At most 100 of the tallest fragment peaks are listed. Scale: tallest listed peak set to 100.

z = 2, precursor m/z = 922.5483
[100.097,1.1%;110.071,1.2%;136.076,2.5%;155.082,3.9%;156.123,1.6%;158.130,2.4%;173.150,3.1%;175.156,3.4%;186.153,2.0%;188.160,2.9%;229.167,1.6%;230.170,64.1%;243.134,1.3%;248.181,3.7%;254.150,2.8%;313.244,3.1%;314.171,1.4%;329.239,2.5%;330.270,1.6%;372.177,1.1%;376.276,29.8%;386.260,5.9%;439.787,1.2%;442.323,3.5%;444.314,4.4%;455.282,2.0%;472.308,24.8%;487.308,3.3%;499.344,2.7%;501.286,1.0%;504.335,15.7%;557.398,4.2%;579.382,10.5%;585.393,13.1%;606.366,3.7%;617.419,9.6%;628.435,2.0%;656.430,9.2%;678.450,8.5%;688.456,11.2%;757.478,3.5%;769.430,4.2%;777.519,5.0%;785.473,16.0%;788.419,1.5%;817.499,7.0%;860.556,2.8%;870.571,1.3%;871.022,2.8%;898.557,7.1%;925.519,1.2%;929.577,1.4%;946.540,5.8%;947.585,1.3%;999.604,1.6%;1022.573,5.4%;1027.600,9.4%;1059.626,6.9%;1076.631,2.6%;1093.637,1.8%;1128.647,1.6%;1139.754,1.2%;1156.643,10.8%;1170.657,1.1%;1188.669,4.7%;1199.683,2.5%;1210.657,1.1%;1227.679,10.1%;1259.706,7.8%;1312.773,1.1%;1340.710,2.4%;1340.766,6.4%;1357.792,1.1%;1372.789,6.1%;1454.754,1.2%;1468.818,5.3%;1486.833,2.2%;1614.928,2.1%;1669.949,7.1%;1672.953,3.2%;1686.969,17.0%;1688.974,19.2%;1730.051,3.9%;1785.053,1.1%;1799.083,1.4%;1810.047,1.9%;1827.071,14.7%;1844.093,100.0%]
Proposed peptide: NK[+229.1629]LAELEEALQK[+229.1629] [0.99]
Chemical formula: C76[13C]8H144N18[15N]2O25
Monoisotopic mass: 1843.0821 Da
Cleavages seen: 11 of 11
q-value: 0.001
Protein: Keratin, type II cytoskeletal 5 (KRT5, P13647)
Protein's organism: Homo sapiens
Ion assignments: cleaved tag = 230.170 | internal-LAE = 314.171 | internal-ELE = 372.177 | y1+ = 376.276 | a2+ = 444.314 | b2-NH3+ = 455.282 | b2+ = 472.308 | y2-NH3+ = 487.308 | y2+ = 504.335 | a3+ = 557.398 | b3+ = 585.393 | y3+ = 617.419 | a4+ = 628.435 | b4+ = 656.430 | y4+ = 688.456 | a5+ = 757.478 | b5+ = 785.473 | y5+ = 817.499 | b6+ = 898.557 | y6+ = 946.540 | a7+ = 999.604 | b7+ = 1027.600 | y7+ = 1059.626 | a8+ = 1128.647 | b8+ = 1156.643 | y8-H2O+ = 1170.657 | y8+ = 1188.669 | a9+ = 1199.683 | b9-NH3+ = 1210.657 | b9+ = 1227.679 | y9+ = 1259.706 | a10+ = 1312.773 | b10+ = 1340.766 | y10+ = 1372.789 | b11+ = 1468.818 | y11+ = 1730.051 | parent+ = 1844.093

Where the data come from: The sample was taken from Homo sapiens. Sample details: material: esophageal biopsy; multiplexed: Barrett's esophagus, paired adjacent normal and non-Barrett's control biopsies. Proteolytic enzyme: trypsin. MS instrument: Q Exactive HF-X. Fragments with a clear isotope pattern were recalculated as singly charged ions.